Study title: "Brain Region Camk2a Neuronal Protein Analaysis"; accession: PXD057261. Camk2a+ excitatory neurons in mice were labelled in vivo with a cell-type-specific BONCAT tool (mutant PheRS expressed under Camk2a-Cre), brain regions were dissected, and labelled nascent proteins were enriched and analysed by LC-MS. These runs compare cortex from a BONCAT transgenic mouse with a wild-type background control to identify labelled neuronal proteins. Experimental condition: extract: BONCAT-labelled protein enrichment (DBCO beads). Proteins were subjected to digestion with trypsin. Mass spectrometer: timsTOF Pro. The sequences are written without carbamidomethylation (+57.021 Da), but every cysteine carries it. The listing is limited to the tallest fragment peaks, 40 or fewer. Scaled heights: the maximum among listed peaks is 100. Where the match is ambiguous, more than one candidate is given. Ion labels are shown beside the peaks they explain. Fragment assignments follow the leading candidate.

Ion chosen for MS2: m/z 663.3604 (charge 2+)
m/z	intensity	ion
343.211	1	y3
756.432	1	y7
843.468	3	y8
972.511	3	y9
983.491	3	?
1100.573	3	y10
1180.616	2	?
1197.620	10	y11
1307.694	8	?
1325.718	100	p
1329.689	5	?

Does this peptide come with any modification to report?
No, none to report.

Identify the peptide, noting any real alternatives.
{"KPQESSNLVPAR": "99%"}

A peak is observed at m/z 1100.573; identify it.
The m/z 1100.573 peak is y10, meaning the last 10 residues (QESSNLVPAR), charge 1+.

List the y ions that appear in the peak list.
y3, y7, y8, y9, y10 and y11.

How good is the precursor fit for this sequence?
Using the theoretical m/z of 663.3622, one obtains an error of -2.8 ppm.

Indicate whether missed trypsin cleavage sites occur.
None.